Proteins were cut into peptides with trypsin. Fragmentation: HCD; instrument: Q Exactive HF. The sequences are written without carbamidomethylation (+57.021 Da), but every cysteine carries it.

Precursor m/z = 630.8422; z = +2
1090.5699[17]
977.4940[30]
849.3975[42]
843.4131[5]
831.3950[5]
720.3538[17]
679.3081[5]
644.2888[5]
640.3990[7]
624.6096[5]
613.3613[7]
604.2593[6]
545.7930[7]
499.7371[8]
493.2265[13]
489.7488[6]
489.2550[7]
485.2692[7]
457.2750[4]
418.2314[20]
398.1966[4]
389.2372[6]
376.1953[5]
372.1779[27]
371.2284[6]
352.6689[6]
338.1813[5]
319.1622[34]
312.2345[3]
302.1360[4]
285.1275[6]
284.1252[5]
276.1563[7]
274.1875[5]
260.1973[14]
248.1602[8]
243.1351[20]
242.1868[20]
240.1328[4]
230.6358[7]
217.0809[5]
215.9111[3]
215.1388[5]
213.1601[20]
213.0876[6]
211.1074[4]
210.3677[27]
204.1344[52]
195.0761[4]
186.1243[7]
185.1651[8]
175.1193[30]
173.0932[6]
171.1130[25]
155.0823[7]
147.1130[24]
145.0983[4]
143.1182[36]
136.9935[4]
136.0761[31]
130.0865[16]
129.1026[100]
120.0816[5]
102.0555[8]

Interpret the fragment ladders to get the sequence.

A neutral mass of 1259.670 Da follows from the precursor at m/z 630.8422 with charge 2+.

With water plus a proton (19.018) as the starting point, the y ladder from the C-terminus reads:
y1 147.1130: +128.0952 = K
y2 204.1344: +57.0214 = G
y3 319.1622: +115.0278 = D
y5 493.2265: +174.0643 = possibly S + S
y7 720.3538: +227.1273 = possibly A + R, or L/I + N, or Q + V (order not shown)
y8 849.3975: +129.0437 = E
y9 977.4940: +128.0965 = K
y10 1090.5699: +113.0759 = L/I
From the final y ion to the full peptide (MH+): 170.11 = possibly A + V, or G + L/I (order not shown)

Take a proton (1.007) as the start and read the b series from the N-terminus:
b2 171.1130: +170.1057 = possibly A + V, or G + L/I (order not shown)
b 640.3990: +469.2860 = residues left unassigned

b 640.3990 plus y 720.3538 differs from the neutral mass plus two protons by 99.07 = V
b 640.3990 plus y 493.2265 differs from the neutral mass plus two protons by 128.06 = Q

These steps get as far as <170.1057>LKEVQ<174.0643>DGK, leaving the gaps open. Each L may be isoleucine.

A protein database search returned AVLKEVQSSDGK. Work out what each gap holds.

AV accounts for the 170.1057 gap (calc. 170.106).
SS accounts for the 174.0643 gap (calc. 174.064).
Total: 1259.672 Da calculated, 1259.670 Da from the precursor.

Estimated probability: 99%
Identified fragments: y1 at 147.1130, y2 at 204.1344, y3 at 319.1622, y5 at 493.2265, y7 at 720.3538, y8 at 849.3975, y9 at 977.4940, y9(2+) at 489.2550, y10 at 1090.5699, y10(2+) at 545.7930, b2 at 171.1130, b6 at 640.3990, y1-H2O at 129.1026, y1-NH3 at 130.0865, y2-H2O at 186.1243, y3-NH3 at 302.1360, y6-NH3 at 604.2593, a2 at 143.1182, int(LKE) at 371.2284, int(KEVQ) at 485.2692, imm(E) at 102.0555